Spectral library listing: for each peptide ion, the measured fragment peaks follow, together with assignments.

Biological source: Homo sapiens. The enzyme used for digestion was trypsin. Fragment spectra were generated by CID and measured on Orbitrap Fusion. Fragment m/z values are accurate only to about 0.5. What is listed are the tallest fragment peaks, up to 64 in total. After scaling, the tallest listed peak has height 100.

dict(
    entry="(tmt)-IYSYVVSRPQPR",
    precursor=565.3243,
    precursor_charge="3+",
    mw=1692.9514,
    MZ=np.array([175.2, 230.2, 255.2, 272.2, 315.3, 343.4, 480.3, 492.3, 497.3, 498.3, 506.4, 515.7, 516.4, 530.0, 532.3, 533.4, 537.3, 543.9, 544.8, 545.6, 547.3, 548.3, 550.0, 550.7, 551.6, 553.5, 555.4, 556.6, 559.4, 575.4, 585.6, 593.4, 594.9, 599.5, 636.3, 659.4, 663.3, 667.8, 676.7, 680.3, 682.7, 697.8, 698.5, 703.4, 712.2, 723.3, 724.3, 733.2, 738.4, 755.2, 756.3, 757.4, 760.2, 761.5, 768.4, 769.4, 770.4, 779.3, 822.4, 823.5, 855.4, 856.4, 921.3, 954.3]),
    abundance=np.array([3, 13, 7, 5, 6, 9, 3, 3, 52, 10, 6, 7, 6, 4, 5, 17, 4, 6, 3, 7, 3, 8, 5, 4, 12, 7, 10, 8, 29, 7, 11, 22, 17, 34, 5, 4, 5, 5, 56, 6, 3, 10, 8, 7, 53, 42, 9, 25, 10, 3, 46, 10, 27, 10, 78, 100, 87, 6, 29, 5, 34, 10, 6, 8]),
    annotation=["y1+", "", "y2-NH3+", "y2+", "a1+", "b1+", "y4-NH3+", "", "y4+", "y4+ iso1", "b2+", "", "", "", "", "", "", "", "", "", "", "", "", "", "y9++", "", "", "", "prec-H2O+++", "b3-H2O+", "", "b3+", "y10++", "b8++", "y5-NH3+", "", "", "", "y11++", "", "", "", "", "", "b10++", "", "", "", "b4-H2O+", "", "b4+", "b4+ iso1", "b11++", "", "", "", "", "", "y7-NH3+", "y7-NH3+ iso1", "b5+", "b5+ iso1", "", ""]
)
Probability: 0.99